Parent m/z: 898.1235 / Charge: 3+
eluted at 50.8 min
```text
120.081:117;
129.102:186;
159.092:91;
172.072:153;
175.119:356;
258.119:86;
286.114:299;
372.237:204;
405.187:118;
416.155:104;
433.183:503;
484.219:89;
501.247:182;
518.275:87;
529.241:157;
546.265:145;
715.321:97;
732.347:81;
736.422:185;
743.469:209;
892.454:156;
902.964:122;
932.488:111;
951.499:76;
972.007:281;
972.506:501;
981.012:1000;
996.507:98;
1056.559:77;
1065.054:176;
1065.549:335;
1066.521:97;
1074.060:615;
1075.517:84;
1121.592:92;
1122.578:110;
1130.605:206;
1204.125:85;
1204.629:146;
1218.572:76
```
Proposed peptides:
  NGNFIWPGYGDNMRVLDWILRR, 0.90
Mods: none | Formula: C123H182N36O31S | Precursor error: -0.2 ppm | Share of listed intensity explained: 85% | Bonds covered: 9 of 21 | Protein: Phosphoenolpyruvate carboxykinase [GTP] (pckG, B2URF0) | Position in protein: 509-530 | Species: Akkermansia muciniphila | Neutral mass: 2691.349 Da
Explained peaks:
- 981.012: y16^2+
- 1074.060: y17^2+
- 433.183: b4
- 972.506: y16-17^2+
- 175.119: y1
- 1065.549: y17-17^2+
- 286.114: b3
- 972.007: y16-18^2+
- 743.469: y5
- 1130.605: y18^2+
- 372.237: y5^2+
- 736.422: y11^2+
- 1065.054: y17-18^2+
- 529.241: b5-17
- 892.454: precursor-17^3+
- 172.072: b2
- 1204.629: y19^2+ M+1
- 546.265: b5
- 405.187: a4
- 120.081: imm(F)
- 932.488: y15^2+
- 416.155: b4-17
- 715.321: b6-17
- 1121.592: y18-18^2+
- 159.092: imm(W)
- 518.275: a5
- 258.119: a3
- 1204.125: y19^2+
- 732.347: b6

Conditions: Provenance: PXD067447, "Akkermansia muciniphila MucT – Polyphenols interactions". The sample material stems from Akkermansia muciniphila ATCC BAA-835. Recorded for this sample: strain: MucT (ATCC BAA-835); material: cells; medium: basal medium; treatment: vehicle control; time: 21 h. The enzyme used for digestion was trypsin. For these measurements the instrument was Orbitrap Exploris 480 and fragmentation was done by HCD.